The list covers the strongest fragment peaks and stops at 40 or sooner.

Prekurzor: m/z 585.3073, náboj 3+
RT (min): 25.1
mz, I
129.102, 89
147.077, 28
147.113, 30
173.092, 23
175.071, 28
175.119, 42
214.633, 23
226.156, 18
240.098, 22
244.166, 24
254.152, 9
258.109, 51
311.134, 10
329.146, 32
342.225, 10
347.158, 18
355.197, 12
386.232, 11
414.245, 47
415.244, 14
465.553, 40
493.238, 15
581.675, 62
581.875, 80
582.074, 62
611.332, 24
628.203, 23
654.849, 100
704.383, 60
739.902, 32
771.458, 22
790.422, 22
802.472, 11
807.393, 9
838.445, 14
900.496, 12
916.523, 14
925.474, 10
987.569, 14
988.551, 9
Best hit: SSTAVSSFANSKPGSAKK
Estimated confidence: high, 99%
Not ruled out: none
PTMs: none
Molecular formula: C74H124N22O27
Calculated monoisotopic mass: 1752.9006 Da
Species: Mus musculus
Precursor neutral mass: 1752.900 Da
Residues whose order the peaks leave open: S7-A9, S11-K17
Peak identities:
129.102,y1-H2O
147.077,a2
147.113,y1
175.071,b2
258.109,b3-H2O
329.146,b4-H2O
347.158,b4
611.332,y12^2+
654.849,y13^2+
704.383,y14^2+
739.902,y15^2+
790.422,y16^2+
802.472,y8
916.523,y9

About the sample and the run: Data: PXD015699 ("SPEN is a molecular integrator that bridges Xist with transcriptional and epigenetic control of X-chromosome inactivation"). Sample species: Mus musculus. Sample details: material: nuclear extract; extract: GFP-trap immunoprecipitate. For digestion, trypsin was used. Spectra were recorded on Q Exactive HF-X using HCD fragmentation.